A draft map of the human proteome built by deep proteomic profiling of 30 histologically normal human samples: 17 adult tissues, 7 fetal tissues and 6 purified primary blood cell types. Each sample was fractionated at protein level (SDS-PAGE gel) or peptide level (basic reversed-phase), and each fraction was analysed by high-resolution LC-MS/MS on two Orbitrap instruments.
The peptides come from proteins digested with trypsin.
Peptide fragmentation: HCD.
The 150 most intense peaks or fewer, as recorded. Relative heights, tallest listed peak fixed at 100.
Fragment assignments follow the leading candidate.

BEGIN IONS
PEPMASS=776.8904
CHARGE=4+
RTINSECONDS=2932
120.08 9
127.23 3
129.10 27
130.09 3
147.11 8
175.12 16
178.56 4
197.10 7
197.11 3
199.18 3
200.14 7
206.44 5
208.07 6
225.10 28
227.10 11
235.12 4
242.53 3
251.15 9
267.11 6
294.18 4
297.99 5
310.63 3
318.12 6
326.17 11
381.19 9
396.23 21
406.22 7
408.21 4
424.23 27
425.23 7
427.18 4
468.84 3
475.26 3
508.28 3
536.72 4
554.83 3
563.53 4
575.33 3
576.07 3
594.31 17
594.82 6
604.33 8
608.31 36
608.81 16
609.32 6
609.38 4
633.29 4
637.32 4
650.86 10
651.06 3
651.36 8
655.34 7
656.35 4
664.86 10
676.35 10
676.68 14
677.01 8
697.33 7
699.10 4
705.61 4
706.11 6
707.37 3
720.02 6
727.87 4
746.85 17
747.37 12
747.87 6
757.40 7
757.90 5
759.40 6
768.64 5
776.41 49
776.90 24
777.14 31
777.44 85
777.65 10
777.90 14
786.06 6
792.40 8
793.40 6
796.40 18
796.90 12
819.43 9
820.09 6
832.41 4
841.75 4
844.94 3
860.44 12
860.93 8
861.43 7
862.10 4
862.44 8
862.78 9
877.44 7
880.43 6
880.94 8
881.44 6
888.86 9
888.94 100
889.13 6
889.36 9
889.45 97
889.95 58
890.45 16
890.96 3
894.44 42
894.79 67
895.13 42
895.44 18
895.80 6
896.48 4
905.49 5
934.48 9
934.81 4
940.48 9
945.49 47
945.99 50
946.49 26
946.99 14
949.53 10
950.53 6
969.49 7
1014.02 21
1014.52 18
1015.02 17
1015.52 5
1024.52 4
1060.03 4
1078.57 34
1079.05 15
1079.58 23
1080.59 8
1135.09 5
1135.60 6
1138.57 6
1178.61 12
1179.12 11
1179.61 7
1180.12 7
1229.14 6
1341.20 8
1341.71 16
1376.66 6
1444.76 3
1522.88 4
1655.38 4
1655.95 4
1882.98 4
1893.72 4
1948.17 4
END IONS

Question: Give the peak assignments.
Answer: 175.12 [y1]; 604.33 [y5]; 633.29 [y10^2]; 697.33 [y11^2]; 746.85 [y12^2]; 796.40 [y13^2]; 860.44 [y14^2]; 888.94 [y15^2]; 945.49 [y16^2]; 1014.02 [y17^2]; 676.35 [y17^3]; 1135.09 [y19^2]; 1178.61 [y20^2]; 786.06 [y20^3]; 862.10 [y22^3]; 894.44 [y23^3]; 200.14 [b2]; 424.23 [b4]; 949.53 [b9]; 475.26 [b9^2]; 1078.57 [b10]; 608.31 [b11^2]; 664.86 [b12^2]; 757.40 [b14^2]; 318.12 [y2-NH3]; 880.43 [y15-NH3^2]; 406.22 [b4-H2O]; 776.90 [precursor^4]; 326.17 [PEV internal]; 655.34 [PEVSIE internal]; 425.23 [b4 isotope]; 608.81 [b11^2 isotope]; 656.35 [PEVSIE internal isotope]; 676.68 [y17^3 isotope]; 677.01 [y17^3 2nd isotope]; 757.90 [b14^2 isotope]; 796.90 [y13^2 isotope]; 860.93 [y14^2 isotope]; 861.43 [y14^2 2nd isotope]; 862.44 [y22^3 isotope]; 862.78 [y22^3 2nd isotope]; 880.94 [y15-NH3^2 isotope]; 881.44 [y15-NH3^2 2nd isotope]; 889.45 [y15^2 isotope]; 889.95 [y15^2 2nd isotope]; 890.45 [y15^2 3rd isotope]; 945.99 [y16^2 isotope]; 946.49 [y16^2 2nd isotope]; 946.99 [y16^2 3rd isotope]; 950.53 [b9 isotope]; 1014.52 [y17^2 isotope]; 1015.02 [y17^2 2nd isotope]; 1015.52 [y17^2 3rd isotope]; 1079.58 [b10 isotope]; 1135.60 [y19^2 isotope]; 1179.12 [y20^2 isotope]; 1179.61 [y20^2 2nd isotope]; 1180.12 [y20^2 3rd isotope]

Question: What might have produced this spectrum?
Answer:
1) AKSHPEVSIEHLGQVVQC(+57.02)SREEGLVC(+57.02)R 99%